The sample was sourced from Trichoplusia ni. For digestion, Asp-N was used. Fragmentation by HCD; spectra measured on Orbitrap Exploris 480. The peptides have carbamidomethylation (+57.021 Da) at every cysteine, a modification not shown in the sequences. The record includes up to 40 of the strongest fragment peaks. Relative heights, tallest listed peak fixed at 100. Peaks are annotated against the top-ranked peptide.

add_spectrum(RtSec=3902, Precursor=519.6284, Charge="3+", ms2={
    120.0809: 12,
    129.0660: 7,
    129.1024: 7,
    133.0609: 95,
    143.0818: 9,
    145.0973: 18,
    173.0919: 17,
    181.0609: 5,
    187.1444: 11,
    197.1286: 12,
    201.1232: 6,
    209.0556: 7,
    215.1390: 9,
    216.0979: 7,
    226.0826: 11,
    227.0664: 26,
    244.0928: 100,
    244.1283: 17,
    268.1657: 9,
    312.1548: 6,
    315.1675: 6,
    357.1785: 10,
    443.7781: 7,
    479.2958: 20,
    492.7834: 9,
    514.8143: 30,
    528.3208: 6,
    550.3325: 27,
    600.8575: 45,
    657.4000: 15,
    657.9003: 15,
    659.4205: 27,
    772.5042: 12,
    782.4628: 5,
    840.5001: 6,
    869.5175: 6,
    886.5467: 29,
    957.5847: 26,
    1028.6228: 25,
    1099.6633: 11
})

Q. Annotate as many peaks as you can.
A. y6 = 659.42, y7 +L = 772.50, y8 +N = 886.55, y8^2 = 443.78, y9 +A = 957.58, y9^2 = 479.30, y10 +A = 1028.62, y10^2 = 514.81, y11 +A = 1099.66, y11^2 = 550.33, y12^2 +T = 600.86, y13^2 +L = 657.40, b2 +DQ = 244.09, b3 +L = 357.18, y4-NH3^2 = 215.14, y8-NH3 = 869.52, b2-H2O = 226.08, b2-NH3 = 227.07, a2 = 216.10, internal AA = 143.08, internal TA-CO = 145.10, internal TA = 173.09, internal TV = 201.12, internal TAA = 244.13, internal TAAA = 315.17, y13^2 13C = 657.90

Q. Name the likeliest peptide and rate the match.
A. DQLTAAANLGRKTVV
ID confidence: 99%

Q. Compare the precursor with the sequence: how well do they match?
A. Calculation gives m/z 519.6300, hence an error of -3.1 ppm.

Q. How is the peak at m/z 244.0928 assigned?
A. At m/z 244.0928 the ion is b2, which denotes the first 2 residues (DQ), charge 1+.

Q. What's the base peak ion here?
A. The identity of the m/z 244.0928 peak is b2: the first 2 residues (DQ), charge 1+.

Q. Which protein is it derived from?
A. Talin-1 isoform X1 (LOC113499982, A0A7E5W6Y1), residues 2801 to 2815.